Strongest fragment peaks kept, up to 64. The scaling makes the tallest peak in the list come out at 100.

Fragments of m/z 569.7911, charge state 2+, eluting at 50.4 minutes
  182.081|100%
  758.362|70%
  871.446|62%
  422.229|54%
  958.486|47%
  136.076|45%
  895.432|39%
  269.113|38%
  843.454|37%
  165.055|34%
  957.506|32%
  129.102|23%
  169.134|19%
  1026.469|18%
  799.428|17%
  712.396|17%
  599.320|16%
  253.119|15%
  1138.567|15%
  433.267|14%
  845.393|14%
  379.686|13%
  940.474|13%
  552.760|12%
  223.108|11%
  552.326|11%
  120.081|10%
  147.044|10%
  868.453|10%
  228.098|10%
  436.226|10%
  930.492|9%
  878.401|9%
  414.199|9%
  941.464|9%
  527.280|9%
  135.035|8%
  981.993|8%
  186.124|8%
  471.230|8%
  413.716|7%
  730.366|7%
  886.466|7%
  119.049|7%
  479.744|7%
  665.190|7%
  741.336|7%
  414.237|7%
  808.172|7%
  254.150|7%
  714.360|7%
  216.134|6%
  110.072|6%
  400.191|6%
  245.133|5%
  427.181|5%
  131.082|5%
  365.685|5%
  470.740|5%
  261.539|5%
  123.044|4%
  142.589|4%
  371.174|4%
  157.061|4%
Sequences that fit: {"GKLDGQISSAY": "almost certain, 99%"}
Modifications: none
Calculated mass: 1137.5666 Da
Error: +0.9 ppm
Intensity explained: 29%
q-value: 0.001
Protein's organism: Homo sapiens
Measured neutral mass: 1137.568 Da
Assigned peaks: 182.081: y1; 253.119: y2; 427.181: y4; 186.124: b2; 414.237: b4; 599.320: b6; 712.396: b7; 799.428: b8; 886.466: b9; 957.506: b10; 868.453: b9-H2O; 940.474: b10-NH3; 470.740: b10-NH3++; 414.199: internal LDGQ; 136.076: Imm-Y
Apparently also in the isolation window: LMERNNLSY (2+, m/z 570.28): 245.133: b2; 269.113: y2; 758.362: b6; 871.446: b7; 895.432: y7; 958.486: b8; 1026.469: y8

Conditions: Sample source (organism): Homo sapiens. Sample details: material: primary tumor tissue (colon); clinical group: colorectal adenocarcinoma; extract: HLA class I peptides (W6/32 immunoprecipitation). Digestion protocol: none (no protease). Tandem mass spectra were obtained on Orbitrap Ascend.